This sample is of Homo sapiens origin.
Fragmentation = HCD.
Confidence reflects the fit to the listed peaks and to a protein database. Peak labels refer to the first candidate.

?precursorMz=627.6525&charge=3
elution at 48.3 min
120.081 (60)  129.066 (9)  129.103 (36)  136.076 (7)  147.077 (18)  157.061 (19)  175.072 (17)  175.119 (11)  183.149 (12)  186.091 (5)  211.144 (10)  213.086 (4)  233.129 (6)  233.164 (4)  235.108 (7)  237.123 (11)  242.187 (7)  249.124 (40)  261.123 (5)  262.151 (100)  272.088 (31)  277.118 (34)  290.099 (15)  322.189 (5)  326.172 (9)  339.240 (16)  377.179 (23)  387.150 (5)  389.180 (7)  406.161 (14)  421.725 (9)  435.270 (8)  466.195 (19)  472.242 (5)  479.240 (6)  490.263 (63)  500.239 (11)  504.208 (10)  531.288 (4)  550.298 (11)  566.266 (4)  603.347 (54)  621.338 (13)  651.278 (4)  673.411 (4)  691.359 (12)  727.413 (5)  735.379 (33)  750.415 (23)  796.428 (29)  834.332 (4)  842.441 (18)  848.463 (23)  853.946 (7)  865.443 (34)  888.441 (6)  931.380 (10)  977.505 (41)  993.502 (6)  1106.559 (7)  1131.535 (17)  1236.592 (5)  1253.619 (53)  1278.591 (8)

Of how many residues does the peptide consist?
The peptide is 16 residues long.

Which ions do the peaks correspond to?
262.151 y2, 490.263 y4, 120.081 Imm-F, 603.347 y5, 1253.619 y10, 865.443 y7, 272.088 b3-H2O, 796.428 y13++, 377.179 y3, 750.415 y6, 157.061 b2-H2O, 147.077 a2, 175.072 b2, 1131.535 b10, 339.240 internal PLK, 290.099 b3, 691.359 y11++, 183.149 internal PL-CO, 175.119 y1, 237.123 y4-NH3++, 500.239 b5, 504.208 internal PYQD, 211.144 internal PL, 326.172 internal DPL, 1278.591 b11, 389.180 internal PYQ, 242.187 internal LK, 136.076 Imm-Y, 853.946 y14++, 233.129 internal PY-CO, 993.502 y8, 888.441 b8, 727.413 internal PLKPYQ, 472.242 a5, 1236.592 y10-NH3, 261.123 internal PY, 387.150 b4, 213.086 internal DP, 651.278 internal PYQDF, 531.288 y13+++, 566.266 b10++

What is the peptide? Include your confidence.
SSDPLKPYQDFIIDSR (almost certain, 99%)